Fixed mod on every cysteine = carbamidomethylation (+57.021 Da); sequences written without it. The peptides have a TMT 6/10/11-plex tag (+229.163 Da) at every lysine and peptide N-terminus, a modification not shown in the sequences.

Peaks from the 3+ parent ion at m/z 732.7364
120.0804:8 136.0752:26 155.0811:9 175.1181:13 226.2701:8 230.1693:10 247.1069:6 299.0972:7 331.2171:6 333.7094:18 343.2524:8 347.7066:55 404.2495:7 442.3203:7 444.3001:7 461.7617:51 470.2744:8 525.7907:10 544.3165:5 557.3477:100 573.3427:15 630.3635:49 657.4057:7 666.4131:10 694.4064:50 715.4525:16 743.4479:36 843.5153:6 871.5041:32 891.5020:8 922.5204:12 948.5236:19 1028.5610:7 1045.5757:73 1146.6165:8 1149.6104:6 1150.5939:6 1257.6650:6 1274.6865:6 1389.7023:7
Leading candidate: LVDHIDQTPGFSLQQLR
Est. probability: 99%
Next best: n/a
Modified residues: only the fixed ones | Formula: C95[13C]4H159N26[15N]O29 | Share of listed intensity explained: 66% | Backbone bonds with an ion: 13 of 16 | Protein: ATP-dependent RNA helicase DDX51 (DDX51, Q8N8A6) | Position in protein: 350-366 | Protein's organism: Homo sapiens | Stretches of unproven order: F11-S12, Q14-L16
Labelled peaks: 120.0804 -> immonium F, 155.0811 -> int PG, 175.1181 -> y1, 230.1693 -> intact tag, 343.2524 -> b1, 347.7066 -> b4^2+, 404.2495 -> b5^2+, 442.3203 -> b2, 461.7617 -> b6^2+, 525.7907 -> b7^2+, 544.3165 -> y4, 557.3477 -> b3, 657.4057 -> y5, 666.4131 -> a4, 694.4064 -> b4, 891.5020 -> y7, 922.5204 -> b6, 948.5236 -> y8, 1045.5757 -> y9, 1146.6165 -> y10, 1257.6650 -> y11-17, 1274.6865 -> y11, 1389.7023 -> y12

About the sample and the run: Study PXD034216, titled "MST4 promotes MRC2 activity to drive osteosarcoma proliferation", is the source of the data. The sample comes from Homo sapiens. Experimental condition: strain: SaOS-2; material: osteosarcoma cells; tmt mix: MST4 overexpression and empty vector control, three replicates each. Protease used: trypsin. Tandem mass spectra were obtained on Orbitrap Fusion by means of HCD fragmentation.